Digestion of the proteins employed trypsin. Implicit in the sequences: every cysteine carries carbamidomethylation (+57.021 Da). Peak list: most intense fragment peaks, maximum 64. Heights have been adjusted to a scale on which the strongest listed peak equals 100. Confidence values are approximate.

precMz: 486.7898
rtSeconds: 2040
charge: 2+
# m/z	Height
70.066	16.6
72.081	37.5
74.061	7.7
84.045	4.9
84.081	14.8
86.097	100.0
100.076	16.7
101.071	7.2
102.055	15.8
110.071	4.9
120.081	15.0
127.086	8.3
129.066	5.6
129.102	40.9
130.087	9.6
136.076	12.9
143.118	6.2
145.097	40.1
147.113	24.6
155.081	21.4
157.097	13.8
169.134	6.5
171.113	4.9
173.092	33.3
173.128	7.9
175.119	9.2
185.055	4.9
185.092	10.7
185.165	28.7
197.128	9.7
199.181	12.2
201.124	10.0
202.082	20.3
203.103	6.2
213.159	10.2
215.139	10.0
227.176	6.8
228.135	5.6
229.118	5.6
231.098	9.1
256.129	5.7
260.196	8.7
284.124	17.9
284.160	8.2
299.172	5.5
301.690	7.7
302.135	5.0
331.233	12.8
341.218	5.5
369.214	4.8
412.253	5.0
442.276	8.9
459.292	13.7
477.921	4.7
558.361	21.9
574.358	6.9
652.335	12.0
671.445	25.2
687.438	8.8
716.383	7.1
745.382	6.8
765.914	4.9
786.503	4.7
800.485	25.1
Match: ATELVQALK, probability 0.99
Elemental formula: C43H77N11O14; Monoisotopic mass: 971.5651 Da; Precursor error: -0.1 ppm; Share of listed intensity explained: 65%; Cleavages seen: 7 of 8; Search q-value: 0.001; Neutral mass: 971.565 Da
Ions assigned: 72.081 Imm-V, 74.061 Imm-T, 84.045 Imm-E-H2O, 84.081 Imm-K-NH3, 86.097 Imm-L/I, 101.071 Imm-Q, 102.055 Imm-E, 129.102 y1-H2O, 130.087 y1-NH3, 145.097 a2, 147.113 y1, 155.081 b2-H2O, 173.092 b2, 185.165 int(LV-CO), 203.103 int(TE-CO), 213.159 int(LV), 228.135 int(VQ), 231.098 int(TE), 260.196 y2, 284.124 b3-H2O, 299.172 int(VQA), 302.135 b3, 331.233 y3, 341.218 int(LVQ), 412.253 int(LVQA), 459.292 y4, 558.361 y5, 671.445 y6, 800.485 y7